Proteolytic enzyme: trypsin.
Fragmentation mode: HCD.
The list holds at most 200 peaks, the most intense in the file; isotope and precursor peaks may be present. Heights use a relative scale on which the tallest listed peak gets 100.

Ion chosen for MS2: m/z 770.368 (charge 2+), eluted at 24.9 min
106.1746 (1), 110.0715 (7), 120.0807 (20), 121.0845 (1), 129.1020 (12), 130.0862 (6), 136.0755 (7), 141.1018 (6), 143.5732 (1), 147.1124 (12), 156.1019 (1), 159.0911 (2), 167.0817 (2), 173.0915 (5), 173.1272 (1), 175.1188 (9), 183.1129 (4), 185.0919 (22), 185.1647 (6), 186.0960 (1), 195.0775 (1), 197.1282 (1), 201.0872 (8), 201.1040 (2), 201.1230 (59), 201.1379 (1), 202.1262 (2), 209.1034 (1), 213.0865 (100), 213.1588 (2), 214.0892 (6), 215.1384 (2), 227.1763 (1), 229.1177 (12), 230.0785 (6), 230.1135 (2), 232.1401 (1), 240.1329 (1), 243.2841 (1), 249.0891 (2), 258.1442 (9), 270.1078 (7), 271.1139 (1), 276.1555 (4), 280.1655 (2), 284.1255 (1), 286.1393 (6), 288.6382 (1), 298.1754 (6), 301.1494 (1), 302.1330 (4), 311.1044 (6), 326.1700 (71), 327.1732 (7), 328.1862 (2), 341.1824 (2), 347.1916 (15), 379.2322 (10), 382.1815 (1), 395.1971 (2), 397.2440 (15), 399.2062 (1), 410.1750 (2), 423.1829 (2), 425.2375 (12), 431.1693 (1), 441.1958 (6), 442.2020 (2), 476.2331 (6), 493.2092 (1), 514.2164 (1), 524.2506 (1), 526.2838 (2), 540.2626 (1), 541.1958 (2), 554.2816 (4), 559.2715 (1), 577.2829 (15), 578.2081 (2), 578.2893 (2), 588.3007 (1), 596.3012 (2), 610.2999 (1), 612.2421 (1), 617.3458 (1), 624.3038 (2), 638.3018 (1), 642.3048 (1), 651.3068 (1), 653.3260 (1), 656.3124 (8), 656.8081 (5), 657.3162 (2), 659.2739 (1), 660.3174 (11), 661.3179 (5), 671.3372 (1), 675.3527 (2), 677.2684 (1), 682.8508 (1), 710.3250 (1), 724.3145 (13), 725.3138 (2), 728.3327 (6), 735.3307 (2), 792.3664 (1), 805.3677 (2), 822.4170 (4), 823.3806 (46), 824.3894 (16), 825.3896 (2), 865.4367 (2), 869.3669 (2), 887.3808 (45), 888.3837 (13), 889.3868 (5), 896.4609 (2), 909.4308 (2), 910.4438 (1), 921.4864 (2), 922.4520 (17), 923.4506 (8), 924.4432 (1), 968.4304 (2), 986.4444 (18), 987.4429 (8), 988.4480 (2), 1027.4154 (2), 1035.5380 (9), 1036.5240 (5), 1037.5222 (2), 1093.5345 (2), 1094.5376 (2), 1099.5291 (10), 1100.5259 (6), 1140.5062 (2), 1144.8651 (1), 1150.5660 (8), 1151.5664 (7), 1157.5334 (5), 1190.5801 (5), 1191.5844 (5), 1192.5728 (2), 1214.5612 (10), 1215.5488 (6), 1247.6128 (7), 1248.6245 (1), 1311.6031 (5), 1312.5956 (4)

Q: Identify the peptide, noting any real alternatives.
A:
1) DLPDLVYM(ox)TEAEK	very strong, 99%

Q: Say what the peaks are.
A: 129.1020 = y1-18, 130.0862 = y1-17, 136.0755 = imm Y, 147.1124 = y1, 173.0915 = internal-EA-28, 185.0919 = internal-PD-28, 185.1647 = internal-LV-28, 186.0960 = internal-PD-28 isotope, 201.0872 = internal-EA, 201.1230 = a2, 202.1262 = a2 isotope, 213.0865 = internal-PD, 213.1588 = internal-LV, 214.0892 = internal-PD isotope, 229.1177 = b2, 249.0891 = internal-M(ox)T, 258.1442 = y2-18, 276.1555 = y2, 284.1255 = internal-TEA-18, 298.1754 = a3, 302.1330 = internal-TEA, 311.1044 = internal-YM(ox), 326.1700 = b3, 327.1732 = b3 isotope, 328.1862 = internal-DLV, 347.1916 = y3, 410.1750 = internal-VYM(ox), 423.1829 = b4-18, 425.2375 = internal-PDLV, 441.1958 = b4, 442.2020 = b4 isotope, 476.2331 = y4, 526.2838 = a5, 541.1958 = internal-YM(ox)TE, 554.2816 = b5, 559.2715 = y5-18, 577.2829 = y5, 578.2893 = y5 isotope, 588.3007 = internal-PDLVY, 656.3124 = y11(2+), 656.8081 = y11(2+) isotope, 660.3174 = y6-64, 661.3179 = y6-64 isotope, 724.3145 = y6, 725.3138 = y6 isotope, 823.3806 = y7-64, 824.3894 = y7-64 isotope, 825.3896 = y7-64 2nd isotope, 869.3669 = y7-18, 887.3808 = y7, 888.3837 = y7 isotope, 889.3868 = y7 2nd isotope, 922.4520 = y8-64, 923.4506 = y8-64 isotope, 968.4304 = y8-18, 986.4444 = y8, 987.4429 = y8 isotope, 988.4480 = y8 2nd isotope, 1035.5380 = y9-64, 1099.5291 = y9, 1100.5259 = y9 isotope, 1150.5660 = y10-64, 1151.5664 = y10-64 isotope, 1214.5612 = y10, 1247.6128 = y11-64, 1248.6245 = y11-64 isotope, 1311.6031 = y11, 1312.5956 = y11 isotope

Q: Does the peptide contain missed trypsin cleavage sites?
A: No.

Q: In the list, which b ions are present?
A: b2, b3, b4 and b5.

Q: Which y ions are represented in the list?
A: y1, y2, y3, y4, y5, y6, y7, y8, y9, y10 and y11.

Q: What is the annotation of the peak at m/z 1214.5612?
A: m/z 1214.5612 is y10: the last 10 residues (DLVYMTEAEK), charge 1+.